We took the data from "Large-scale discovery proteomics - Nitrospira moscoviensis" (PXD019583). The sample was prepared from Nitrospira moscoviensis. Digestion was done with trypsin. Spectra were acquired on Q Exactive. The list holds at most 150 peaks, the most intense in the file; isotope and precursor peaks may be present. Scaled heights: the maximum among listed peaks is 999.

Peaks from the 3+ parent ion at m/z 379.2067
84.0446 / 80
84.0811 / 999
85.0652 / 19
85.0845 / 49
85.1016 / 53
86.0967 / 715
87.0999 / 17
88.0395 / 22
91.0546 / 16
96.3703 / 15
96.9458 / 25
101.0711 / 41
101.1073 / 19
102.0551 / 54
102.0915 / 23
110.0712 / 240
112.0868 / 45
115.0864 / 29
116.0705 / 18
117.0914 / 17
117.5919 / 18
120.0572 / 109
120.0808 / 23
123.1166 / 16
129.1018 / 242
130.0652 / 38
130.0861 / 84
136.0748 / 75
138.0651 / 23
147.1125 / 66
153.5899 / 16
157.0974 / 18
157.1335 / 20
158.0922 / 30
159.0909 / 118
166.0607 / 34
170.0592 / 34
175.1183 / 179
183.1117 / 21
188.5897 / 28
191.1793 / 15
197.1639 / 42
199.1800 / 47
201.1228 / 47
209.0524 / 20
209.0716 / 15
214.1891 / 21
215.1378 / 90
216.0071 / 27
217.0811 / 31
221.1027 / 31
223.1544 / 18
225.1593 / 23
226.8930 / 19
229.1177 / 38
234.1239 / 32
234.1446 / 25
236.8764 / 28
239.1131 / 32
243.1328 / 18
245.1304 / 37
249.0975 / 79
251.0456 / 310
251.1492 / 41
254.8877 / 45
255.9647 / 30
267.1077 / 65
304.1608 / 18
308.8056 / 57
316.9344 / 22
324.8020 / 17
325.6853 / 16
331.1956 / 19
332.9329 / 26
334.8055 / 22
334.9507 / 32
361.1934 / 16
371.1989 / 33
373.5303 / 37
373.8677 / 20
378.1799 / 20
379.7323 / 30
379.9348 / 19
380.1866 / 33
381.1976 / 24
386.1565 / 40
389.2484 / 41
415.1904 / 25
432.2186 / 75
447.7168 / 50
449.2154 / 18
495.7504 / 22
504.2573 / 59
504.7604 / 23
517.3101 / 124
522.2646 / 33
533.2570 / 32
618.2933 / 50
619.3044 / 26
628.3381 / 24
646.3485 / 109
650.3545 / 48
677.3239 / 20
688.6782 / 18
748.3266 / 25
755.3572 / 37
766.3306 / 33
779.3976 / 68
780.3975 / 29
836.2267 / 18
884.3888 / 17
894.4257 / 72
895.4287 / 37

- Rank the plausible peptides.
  {"KLDEYRPSK": "99%"}

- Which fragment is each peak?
  imm. K-NH3 = 84.0811, imm. L/I = 86.0967, y1-H2O+ = 129.1018, y1-NH3+ = 130.0861, imm. E-H2O = 84.0446, imm. Y = 136.0748, y7+ = 894.4257, y6+ = 779.3976, y1+ = 147.1125, y8++ = 504.2573, imm. E = 102.0551, y7++ = 447.7168, imm. K-NH3 13C = 85.0845, y5+ = 650.3545, imm. R-NH3 = 112.0868, y7+ 13C = 895.4287, parent-NH3+++ = 373.5303, y6+ 13C = 780.3975, y2+ = 234.1446, y6-H2O++ = 381.1976, y8++ 13C = 504.7604, b2-NH3+ = 225.1593, y8-NH3++ = 495.7504, imm. D = 88.0395, a2+ = 214.1891, parent-NH3+++ 13C = 373.8677, y3+ = 331.1956, a1+ = 101.1073, y3-H2O++ = 157.0974, imm. L/I 13C = 87.0999, y5++ = 325.6853